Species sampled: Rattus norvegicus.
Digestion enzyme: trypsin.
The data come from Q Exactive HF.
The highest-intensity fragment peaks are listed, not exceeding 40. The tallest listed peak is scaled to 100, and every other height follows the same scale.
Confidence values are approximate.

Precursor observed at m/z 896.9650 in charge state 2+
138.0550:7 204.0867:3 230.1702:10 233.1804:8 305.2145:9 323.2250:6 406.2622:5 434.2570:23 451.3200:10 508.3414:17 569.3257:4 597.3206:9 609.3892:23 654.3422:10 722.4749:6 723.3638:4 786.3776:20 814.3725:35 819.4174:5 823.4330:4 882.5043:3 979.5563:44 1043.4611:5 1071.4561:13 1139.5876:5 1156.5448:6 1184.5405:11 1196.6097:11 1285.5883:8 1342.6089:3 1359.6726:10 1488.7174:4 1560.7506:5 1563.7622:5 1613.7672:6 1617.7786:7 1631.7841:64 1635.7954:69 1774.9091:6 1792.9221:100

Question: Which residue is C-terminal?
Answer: Lysine (K)

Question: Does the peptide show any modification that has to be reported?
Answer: Yes - a TMTpro tag on the N-terminus, carbamidomethylation on C4, carbamidomethylation on C6 and a TMTpro tag on K10.

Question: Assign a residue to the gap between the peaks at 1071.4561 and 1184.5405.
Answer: The residue mass of leucine or isoleucine (L/I) is 113.0841, which matches the gap of 113.0844.

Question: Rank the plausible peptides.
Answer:
  (tmtpro)-EYGC(cam)PC(cam)ITGK(tmtpro), probability 0.99

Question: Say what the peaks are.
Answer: p = 1792.9221; y6 = 979.5563; b4 = 814.3725; b1 = 434.2570; y3 = 609.3892; a4 = 786.3776; y2 = 508.3414; b6 = 1071.4561; b7 = 1184.5405; y8 = 1196.6097; y1 = 451.3200; y9 = 1359.6726; b3 = 654.3422; b2 = 597.3206; whole tag = 305.2145; b8 = 1285.5883; y4 = 722.4749; a7 = 1156.5448; y7 = 1139.5876; a1 = 406.2622; a6 = 1043.4611; a2 = 569.3257; b9 = 1342.6089; y5 = 882.5043

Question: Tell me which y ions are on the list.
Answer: y1, y2, y3, y4, y5, y6, y7, y8 and y9.